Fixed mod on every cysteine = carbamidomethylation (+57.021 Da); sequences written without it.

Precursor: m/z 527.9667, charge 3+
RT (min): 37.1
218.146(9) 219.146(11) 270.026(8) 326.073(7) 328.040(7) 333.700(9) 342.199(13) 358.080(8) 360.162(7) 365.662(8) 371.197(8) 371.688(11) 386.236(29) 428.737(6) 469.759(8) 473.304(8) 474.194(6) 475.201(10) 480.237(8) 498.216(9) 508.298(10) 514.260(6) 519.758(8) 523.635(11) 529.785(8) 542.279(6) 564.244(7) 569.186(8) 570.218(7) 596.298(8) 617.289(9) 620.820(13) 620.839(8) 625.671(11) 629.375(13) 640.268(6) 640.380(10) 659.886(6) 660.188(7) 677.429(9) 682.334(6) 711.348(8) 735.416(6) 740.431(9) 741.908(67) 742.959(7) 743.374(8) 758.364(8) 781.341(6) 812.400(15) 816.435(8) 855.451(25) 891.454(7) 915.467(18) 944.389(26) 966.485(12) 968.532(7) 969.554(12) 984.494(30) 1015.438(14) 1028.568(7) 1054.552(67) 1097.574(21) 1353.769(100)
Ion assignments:
  1353.769 y12
  741.908 y13(2+)
  386.236 y4
  855.451 b7
  342.199 b3
  218.146 y2
  620.839 y11(2+)
  514.260 DLER internal
  542.279 b9(2+)
Proposed sequence: VELDLERVEIPAAK [secure, 99%]
Mods: none
Molecular formula: C70H120N18O23
Share of listed intensity explained: 31%
Bond coverage: 7 of 13
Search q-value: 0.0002
Neutral mass: 1580.878 Da

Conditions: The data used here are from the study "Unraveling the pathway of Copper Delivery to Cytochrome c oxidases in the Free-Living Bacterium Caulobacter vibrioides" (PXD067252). Taxon: Caulobacter vibrioides NA1000. Recorded for this sample: strain: NA1000; material: whole cells. Proteins were digested with trypsin. The spectra were recorded on timsTOF Pro.